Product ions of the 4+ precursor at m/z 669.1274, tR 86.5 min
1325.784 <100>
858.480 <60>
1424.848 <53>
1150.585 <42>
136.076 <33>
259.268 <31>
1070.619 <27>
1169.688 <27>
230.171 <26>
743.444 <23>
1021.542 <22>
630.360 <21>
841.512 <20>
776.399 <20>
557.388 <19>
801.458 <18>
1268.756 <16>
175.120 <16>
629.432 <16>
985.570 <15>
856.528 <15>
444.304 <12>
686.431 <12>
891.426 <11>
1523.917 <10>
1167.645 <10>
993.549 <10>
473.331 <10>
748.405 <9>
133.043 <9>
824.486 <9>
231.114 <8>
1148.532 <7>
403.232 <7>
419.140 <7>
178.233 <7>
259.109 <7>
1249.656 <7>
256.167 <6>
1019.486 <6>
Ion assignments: y10 1325.784 | b6 858.480 | y11 1424.848 | b8 1150.585 | immonium Y 136.076 | y7 1070.619 | y8 1169.688 | whole tag 230.171 | b7 1021.542 | y5 841.512 | b3 557.388 | b5 801.458 | y9 1268.756 | y3 629.432 | b2 444.304 | b4 686.431 | y12 1523.917 | a7 993.549 | y2 473.331 | y5-NH3 824.486 | b9 1249.656 | VVG internal 256.167
ID: [TMT6plex]-TLIEDGYEVVGVVTQPDRPK[TMT6plex] (0.99)
Modified residues: a TMT 6/10/11-plex tag on the N-terminus and a TMT 6/10/11-plex tag on K20; Molecular formula: C114[13C]8H199N27[15N]2O37; Share of listed intensity explained: 71%; Cleavages seen: 15 of 19; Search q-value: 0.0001; Protein match: Methionyl-tRNA formyltransferase (fmt, P94463); Residues: 19-38; Taxon: Bacillus subtilis; Precursor neutral mass: 2672.480 Da; Residues the ladder does not order: T1-L2, T14-Q15, P16-D17, P19-K20

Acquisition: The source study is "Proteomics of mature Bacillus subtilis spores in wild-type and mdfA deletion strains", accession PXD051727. This one is from Bacillus subtilis PY79. Experimental condition: strain: PY79; material: mature spores; extract: high pH reversed-phase peptide fraction; fraction: 4. enzyme=trypsin. Measurements were performed with Orbitrap Fusion as the instrument.